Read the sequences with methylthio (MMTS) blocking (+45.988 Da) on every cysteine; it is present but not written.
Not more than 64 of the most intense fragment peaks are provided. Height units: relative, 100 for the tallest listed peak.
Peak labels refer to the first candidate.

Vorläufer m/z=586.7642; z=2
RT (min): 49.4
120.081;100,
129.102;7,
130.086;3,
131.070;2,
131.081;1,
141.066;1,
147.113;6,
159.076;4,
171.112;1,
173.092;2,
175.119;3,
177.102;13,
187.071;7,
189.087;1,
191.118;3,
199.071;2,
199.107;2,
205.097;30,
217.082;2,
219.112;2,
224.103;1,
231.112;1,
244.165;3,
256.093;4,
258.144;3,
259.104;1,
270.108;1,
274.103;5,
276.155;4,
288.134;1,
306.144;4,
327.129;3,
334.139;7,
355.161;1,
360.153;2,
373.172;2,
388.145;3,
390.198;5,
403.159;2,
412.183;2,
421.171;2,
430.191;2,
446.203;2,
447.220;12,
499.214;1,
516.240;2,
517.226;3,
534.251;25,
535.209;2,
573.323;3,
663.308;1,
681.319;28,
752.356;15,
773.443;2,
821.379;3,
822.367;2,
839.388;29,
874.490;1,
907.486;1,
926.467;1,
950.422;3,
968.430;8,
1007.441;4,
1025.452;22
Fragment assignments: 147.113 [y1 +K] | 276.155 [y2 +E] | 390.198 [y3 +N] | 447.220 [y4 +G] | 534.251 [y5 +S] | 681.319 [y6 +F] | 752.356 [y7 +A] | 839.388 [y8 +S] | 968.430 [y9 +E] | 1025.452 [y10 +G] | 205.097 [b2 +FG] | 334.139 [b3 +E] | 421.171 [b4 +S] | 129.102 [y1-H2O] | 130.086 [y1-NH3] | 258.144 [y2-H2O] | 373.172 [y3-NH3] | 430.191 [y4-NH3] | 516.240 [y5-H2O] | 517.226 [y5-NH3] | 663.308 [y6-H2O] | 821.379 [y8-H2O] | 822.367 [y8-NH3] | 950.422 [y9-H2O] | 1007.441 [y10-H2O] | 403.159 [b4-H2O] | 177.102 [a2] | 306.144 [a3] | 131.081 [int SA-CO] | 141.066 [int SA-H2O] | 159.076 [int SA] | 187.071 [int GE] | 189.087 [int ES-CO] | 191.118 [int AF-CO] | 199.071 [int ES-H2O] | 217.082 [int ES] | 219.112 [int AF] | 256.093 [int GES-H2O] | 259.104 [int SGN] | 274.103 [int GES] | 388.145 [int SGNE] | 120.081 [Imm-F]
First choice: FGESAFSGNEK [high, 99%]
Modified residues: none | Chemical formula: C51H73N13O19 | Calculated monoisotopic mass: 1171.5146 Da | Mass error: -0.6 ppm | Matched intensity: 91% | Backbone bonds with an ion: 10 of 10 | Organism: Marchantia polymorpha | Measured neutral mass: 1171.514 Da

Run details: Sample source (organism): Marchantia polymorpha. Proteolysis: trypsin. Which instrument and fragmentation? Orbitrap Exploris 480 and HCD.